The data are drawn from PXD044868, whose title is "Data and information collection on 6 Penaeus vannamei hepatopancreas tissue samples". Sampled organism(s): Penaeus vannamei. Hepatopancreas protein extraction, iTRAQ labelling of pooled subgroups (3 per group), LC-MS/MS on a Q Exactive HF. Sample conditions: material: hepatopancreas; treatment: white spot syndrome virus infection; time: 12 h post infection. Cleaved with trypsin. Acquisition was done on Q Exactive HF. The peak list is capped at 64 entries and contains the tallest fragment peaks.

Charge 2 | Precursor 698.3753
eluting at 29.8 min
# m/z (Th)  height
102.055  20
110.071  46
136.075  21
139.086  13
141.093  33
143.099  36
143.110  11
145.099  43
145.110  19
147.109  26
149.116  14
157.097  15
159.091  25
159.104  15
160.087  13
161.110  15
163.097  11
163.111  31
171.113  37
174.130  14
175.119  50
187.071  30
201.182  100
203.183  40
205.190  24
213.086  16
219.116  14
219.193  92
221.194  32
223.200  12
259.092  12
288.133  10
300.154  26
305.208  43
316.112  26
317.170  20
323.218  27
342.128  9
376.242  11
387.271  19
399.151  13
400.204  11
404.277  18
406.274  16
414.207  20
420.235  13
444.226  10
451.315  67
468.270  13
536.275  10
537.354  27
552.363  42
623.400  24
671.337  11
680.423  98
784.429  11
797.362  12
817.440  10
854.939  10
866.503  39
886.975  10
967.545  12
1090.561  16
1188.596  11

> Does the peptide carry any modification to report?
Reportable modification: yes; an iTRAQ 8-plex tag on K10.

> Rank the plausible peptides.
#1 IGEETWGATK[+304.2054] - near certain

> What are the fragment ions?
102.055: E immonium, 159.091: W immonium, 171.113: b2+, 300.154: b3+, 316.112: internal-GEE, 451.315: y1+, 552.363: y2+, 623.400: y3+, 680.423: y4+, 866.503: y5+, 967.545: y6+

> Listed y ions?
y1, y2, y3, y4, y5 and y6.

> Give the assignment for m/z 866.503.
m/z 866.503 represents y5+, namely the last 5 residues (WGATK), charge 1+.

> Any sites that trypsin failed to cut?
No, none.